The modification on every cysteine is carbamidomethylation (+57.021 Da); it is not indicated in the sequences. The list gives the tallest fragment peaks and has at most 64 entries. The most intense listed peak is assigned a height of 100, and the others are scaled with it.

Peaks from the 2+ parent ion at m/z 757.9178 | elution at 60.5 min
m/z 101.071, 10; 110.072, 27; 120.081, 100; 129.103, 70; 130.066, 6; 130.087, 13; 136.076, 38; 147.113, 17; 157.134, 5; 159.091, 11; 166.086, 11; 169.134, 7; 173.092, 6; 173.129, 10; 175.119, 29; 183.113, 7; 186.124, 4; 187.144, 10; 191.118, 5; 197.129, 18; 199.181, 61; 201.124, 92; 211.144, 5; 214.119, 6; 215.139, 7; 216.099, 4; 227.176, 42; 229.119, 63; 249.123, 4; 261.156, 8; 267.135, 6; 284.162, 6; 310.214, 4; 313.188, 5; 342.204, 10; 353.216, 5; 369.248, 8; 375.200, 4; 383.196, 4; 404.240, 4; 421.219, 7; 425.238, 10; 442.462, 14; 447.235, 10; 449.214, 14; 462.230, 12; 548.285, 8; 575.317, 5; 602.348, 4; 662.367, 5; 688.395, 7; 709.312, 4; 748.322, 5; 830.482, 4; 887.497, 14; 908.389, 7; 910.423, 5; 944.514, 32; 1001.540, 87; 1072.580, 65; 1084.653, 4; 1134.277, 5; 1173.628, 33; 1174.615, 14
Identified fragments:
ion	m/z
y1 +R	175.119
y3 +AE	375.200
y4 +S	462.230
y5 +L	575.317
y6 +L	688.395
y8 +AA	830.482
y9 +G	887.497
y10 +G	944.514
y11 +G	1001.540
y12 +A	1072.580
y13 +T	1173.628
b2 +DI	229.119
b3 +L	342.204
b4-18	425.238
a2	201.124
int TA	173.092
int LT-28	187.144
int LT-18	197.129
int IL-28	199.181
int LT	215.139
int IL	227.176
int GAAL	313.188
int AALL	369.248
Possible peptides:
  DILTAGGGAALLSAER: confident, 99%
PTMs: none
Molecular formula: C64H111N19O23
Share of listed intensity explained: 55%
Backbone bonds with an ion: 12 of 15
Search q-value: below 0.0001
Precursor neutral mass: 1513.821 Da
Stretches of unproven order: D1-I2, A14-E15

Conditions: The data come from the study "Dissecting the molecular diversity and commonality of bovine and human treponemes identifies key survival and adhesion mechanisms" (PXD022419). Sample conditions: material: cell pellet. The digestion used trypsin. Spectra were acquired on Q Exactive.